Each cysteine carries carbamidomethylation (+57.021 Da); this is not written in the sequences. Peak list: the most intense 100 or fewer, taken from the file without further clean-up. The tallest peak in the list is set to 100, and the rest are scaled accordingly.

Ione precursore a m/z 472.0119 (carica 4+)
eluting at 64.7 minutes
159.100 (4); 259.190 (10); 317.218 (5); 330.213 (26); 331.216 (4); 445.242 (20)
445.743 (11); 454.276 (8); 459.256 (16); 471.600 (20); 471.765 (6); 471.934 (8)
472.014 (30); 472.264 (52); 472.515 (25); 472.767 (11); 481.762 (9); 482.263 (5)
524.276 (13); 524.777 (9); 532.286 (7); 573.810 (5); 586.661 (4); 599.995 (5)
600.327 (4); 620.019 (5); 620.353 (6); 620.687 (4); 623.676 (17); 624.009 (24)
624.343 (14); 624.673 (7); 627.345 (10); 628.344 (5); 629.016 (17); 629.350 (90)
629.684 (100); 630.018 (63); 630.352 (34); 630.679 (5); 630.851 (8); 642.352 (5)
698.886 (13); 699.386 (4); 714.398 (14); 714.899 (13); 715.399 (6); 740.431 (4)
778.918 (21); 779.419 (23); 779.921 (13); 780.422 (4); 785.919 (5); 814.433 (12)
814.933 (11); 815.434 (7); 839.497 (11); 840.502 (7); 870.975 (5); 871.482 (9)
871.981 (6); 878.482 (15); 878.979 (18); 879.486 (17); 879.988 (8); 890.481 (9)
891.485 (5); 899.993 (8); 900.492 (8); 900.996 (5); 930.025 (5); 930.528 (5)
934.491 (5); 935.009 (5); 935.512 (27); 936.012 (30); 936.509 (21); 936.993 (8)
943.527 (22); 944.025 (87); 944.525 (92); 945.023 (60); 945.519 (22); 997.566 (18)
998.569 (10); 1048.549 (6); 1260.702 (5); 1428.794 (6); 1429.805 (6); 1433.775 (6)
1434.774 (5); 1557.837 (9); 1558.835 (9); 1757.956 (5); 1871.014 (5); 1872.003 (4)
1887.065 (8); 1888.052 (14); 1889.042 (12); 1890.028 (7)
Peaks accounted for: z2 259.19 | z9++ 445.24 | z11++ 524.28 | z12++ 573.81 | z15++ 714.40 | z16++ 778.92 | z18++ 870.98 | z19+++ 600.00 | c4 330.21 | c5 459.26 | c8 740.43 | c9 839.50 | c11 997.57 | c16 1433.78 | c17++ 785.92 | c18++ 814.43 | c19++ 878.48 | z3+H 317.22 | z4+H 454.28 | z9+H 890.48 | z11+H 1048.55 | z13+H 1260.70 | z15+H 1428.79 | z16+H 1557.84 | precursor++++ 472.01 | precursor+++ 629.02 | c4 isotope 331.22 | z9++ isotope 445.74 | precursor++++ isotope 472.26 | precursor++++ 2nd isotope 472.52 | precursor++++ 3rd isotope 472.77 | z11++ isotope 524.78 | z19+++ isotope 600.33 | z15++ isotope 714.90 | z15++ 2nd isotope 715.40 | z16++ isotope 779.42 | z16++ 2nd isotope 779.92 | z16++ 3rd isotope 780.42 | c18++ isotope 814.93 | c18++ 2nd isotope 815.43 | c9 isotope 840.50 | z18++ isotope 871.48 | z18++ 2nd isotope 871.98 | c19++ isotope 878.98 | c19++ 2nd isotope 879.49 | c19++ 3rd isotope 879.99 | z9+H isotope 891.49 | c11 isotope 998.57 | z15+H isotope 1429.81 | c16 isotope 1434.77 | z16+H isotope 1558.84
Possible identities:
* AGLAEAPLVTGQPGPGHGKK: high
Mods: none
Theoretical neutral mass: 1884.0217 Da
Error: -1.7 ppm
Share of listed intensity explained: 39%
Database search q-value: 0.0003
Observed mass: 1884.018 Da
Order not fixed by the main ion series: L3-A4, A6-L8, T10-G11, Q12-G16

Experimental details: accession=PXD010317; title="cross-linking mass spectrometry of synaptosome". Sample species: Mus musculus. The digest was prepared with trypsin. The mass spectrometer used was LTQ Orbitrap Elite, with ETD as the fragmentation method.